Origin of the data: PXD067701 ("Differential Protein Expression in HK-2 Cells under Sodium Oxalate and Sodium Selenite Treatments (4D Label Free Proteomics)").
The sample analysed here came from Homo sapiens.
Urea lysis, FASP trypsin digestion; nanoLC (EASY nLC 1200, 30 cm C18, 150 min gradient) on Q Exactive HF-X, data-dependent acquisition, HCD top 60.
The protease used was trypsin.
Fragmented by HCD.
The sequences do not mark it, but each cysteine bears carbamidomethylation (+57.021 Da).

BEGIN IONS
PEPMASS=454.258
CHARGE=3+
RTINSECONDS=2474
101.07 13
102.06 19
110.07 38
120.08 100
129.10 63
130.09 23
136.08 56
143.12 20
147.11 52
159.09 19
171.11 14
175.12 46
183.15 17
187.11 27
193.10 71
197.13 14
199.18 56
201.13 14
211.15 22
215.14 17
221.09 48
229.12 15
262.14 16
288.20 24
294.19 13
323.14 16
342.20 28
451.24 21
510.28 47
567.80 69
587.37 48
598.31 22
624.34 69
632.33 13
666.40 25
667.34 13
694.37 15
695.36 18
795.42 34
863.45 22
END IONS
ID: LIDRPAPFFER
ID confidence: high, 99%
Theoretical neutral mass: 1359.7299 Da | Intensity explained: 40% | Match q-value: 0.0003 | Source protein: Band 4.1-like protein 1 (EPB41L1, Q9H4G0) | Location: 409-419 | Precursor neutral mass: 1359.752 Da | Residues the ladder does not order: P5-A6, F9-E10
Fragment ions:
- 102.06: immonium E
- 120.08: immonium F
- 175.12: y1
- 199.18: a2
- 451.24: y3
- 510.28: y8 2+
- 567.80: y9 2+
- 598.31: y4
- 624.34: y10 2+
- 666.40: b6
- 695.36: y5
- 863.45: y7